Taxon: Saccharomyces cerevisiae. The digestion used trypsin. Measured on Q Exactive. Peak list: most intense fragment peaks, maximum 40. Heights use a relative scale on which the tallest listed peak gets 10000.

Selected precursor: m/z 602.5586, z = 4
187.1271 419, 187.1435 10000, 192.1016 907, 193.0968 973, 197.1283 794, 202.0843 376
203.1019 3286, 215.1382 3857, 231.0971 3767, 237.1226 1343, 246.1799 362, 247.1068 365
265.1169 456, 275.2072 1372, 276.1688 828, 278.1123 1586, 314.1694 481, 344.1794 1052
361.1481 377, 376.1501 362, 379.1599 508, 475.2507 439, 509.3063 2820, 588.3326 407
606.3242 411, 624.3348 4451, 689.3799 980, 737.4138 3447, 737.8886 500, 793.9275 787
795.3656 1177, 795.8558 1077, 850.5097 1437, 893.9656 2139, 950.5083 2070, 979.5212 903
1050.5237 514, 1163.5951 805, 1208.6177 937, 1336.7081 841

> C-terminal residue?
Lysine, symbol K.

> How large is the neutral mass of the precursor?
2406.205 Da, where the mass equals 4 times (m/z − 1.00728).

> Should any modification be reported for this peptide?
Negative.

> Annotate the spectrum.
275.2072 -> y2 | 509.3063 -> y4 | 624.3348 -> y5 | 737.4138 -> y6 | 1208.6177 -> y10 | 1336.7081 -> y11 | 793.9275 -> y13²⁺ | 893.9656 -> y15²⁺ | 950.5083 -> y16²⁺ | 278.1123 -> b3 | 379.1599 -> b4 | 606.3242 -> y5-H2O | 361.1481 -> b4-H2O | 314.1694 -> EIA internal | 344.1794 -> TEI internal

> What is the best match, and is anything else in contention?
GGYTEIAELHKNDELLDSFKK
Estimated confidence: confident, 99%

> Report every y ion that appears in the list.
y2, y4, y5, y6, y10, y11, y13, y15 and y16.

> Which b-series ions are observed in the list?
b3 and b4.

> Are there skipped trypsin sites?
2 (after K11 and K20).